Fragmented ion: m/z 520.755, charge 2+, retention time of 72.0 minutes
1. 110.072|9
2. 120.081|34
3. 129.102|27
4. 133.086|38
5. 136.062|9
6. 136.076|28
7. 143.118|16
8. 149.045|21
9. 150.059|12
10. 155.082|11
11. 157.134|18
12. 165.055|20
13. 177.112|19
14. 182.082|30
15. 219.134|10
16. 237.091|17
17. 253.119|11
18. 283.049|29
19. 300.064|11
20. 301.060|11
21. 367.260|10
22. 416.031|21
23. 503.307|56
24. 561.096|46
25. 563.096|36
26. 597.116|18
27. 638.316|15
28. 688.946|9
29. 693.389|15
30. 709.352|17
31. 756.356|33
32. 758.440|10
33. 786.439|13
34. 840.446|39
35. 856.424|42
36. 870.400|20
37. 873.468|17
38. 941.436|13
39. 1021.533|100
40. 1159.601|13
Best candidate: VANPMHLQM
Confidence in the match: 90%
Calculated monoisotopic mass: 1039.4943 Da; Backbone bonds with an ion: 4 of 8; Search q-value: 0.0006; Source protein: Prolyl 3-hydroxylase 3 (P3H3, Q8IVL6); Protein positions: 182-190; Taxon: Homo sapiens; Observed mass: 1039.495 Da; Residues whose order the peaks leave open: P4-Q8
Ions assigned: 756.356 -> y6, 870.400 -> y7, 143.118 -> a2, 941.436 -> y8, 150.059 -> y1, 110.072 -> Imm-H

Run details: Sample: Homo sapiens. Sample conditions: material: primary tumor tissue (colon); clinical group: colorectal adenocarcinoma; extract: HLA class I peptides (W6/32 immunoprecipitation). No protease was used to prepare these peptides. Acquired on Orbitrap Ascend.